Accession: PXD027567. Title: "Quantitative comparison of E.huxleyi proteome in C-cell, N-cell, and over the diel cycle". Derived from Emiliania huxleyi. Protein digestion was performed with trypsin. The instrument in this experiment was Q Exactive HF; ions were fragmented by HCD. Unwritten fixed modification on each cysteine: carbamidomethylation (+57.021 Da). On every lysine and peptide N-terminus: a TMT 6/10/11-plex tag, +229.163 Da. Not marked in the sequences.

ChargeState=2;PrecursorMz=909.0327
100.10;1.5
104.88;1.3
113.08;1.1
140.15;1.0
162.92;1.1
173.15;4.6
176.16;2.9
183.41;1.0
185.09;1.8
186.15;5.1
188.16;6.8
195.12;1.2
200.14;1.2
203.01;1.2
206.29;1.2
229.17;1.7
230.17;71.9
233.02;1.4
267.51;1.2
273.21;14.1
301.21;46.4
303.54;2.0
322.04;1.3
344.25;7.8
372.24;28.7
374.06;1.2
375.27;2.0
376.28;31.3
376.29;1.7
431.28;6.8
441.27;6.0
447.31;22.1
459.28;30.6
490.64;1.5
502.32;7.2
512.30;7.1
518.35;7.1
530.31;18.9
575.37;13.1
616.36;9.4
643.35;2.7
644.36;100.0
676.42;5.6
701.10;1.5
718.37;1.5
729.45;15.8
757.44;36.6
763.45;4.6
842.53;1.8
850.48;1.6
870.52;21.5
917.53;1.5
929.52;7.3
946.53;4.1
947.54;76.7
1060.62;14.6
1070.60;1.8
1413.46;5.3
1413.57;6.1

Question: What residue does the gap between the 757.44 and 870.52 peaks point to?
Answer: Observed 113.08, residue mass 113.08, matched to leucine or isoleucine (L/I).

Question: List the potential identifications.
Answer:
  AASANIIPSSTGAAK [0.99]

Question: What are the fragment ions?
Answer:
* 185.09 = internal-PS
* 230.17 = cleaved tag
* 273.21 = a1
* 301.21 = b1
* 344.25 = a2
* 372.24 = b2
* 376.28 = y1
* 431.28 = a3
* 441.27 = b3-H2O
* 447.31 = y2
* 459.28 = b3
* 502.32 = a4
* 512.30 = b4-H2O
* 518.35 = y3
* 530.31 = b4
* 575.37 = y4
* 616.36 = a5
* 644.36 = b5
* 676.42 = y5
* 729.45 = a6
* 757.44 = b6
* 763.45 = y6
* 842.53 = a7
* 850.48 = y7
* 870.52 = b7
* 929.52 = y8-H2O
* 947.54 = y8
* 1060.62 = y9

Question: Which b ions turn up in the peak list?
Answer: b1, b2, b3, b4, b5, b6 and b7.

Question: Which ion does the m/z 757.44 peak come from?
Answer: At m/z 757.44 the ion is b6, which denotes the first 6 residues (AASANI), charge 1+.

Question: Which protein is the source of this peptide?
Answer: Glyceraldehyde 3-phosphate dehydrogenase NAD(P) binding domain-containing protein (EMIHUDRAFT_421124, R1F431), residues 195 to 209.

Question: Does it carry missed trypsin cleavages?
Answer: No missed sites.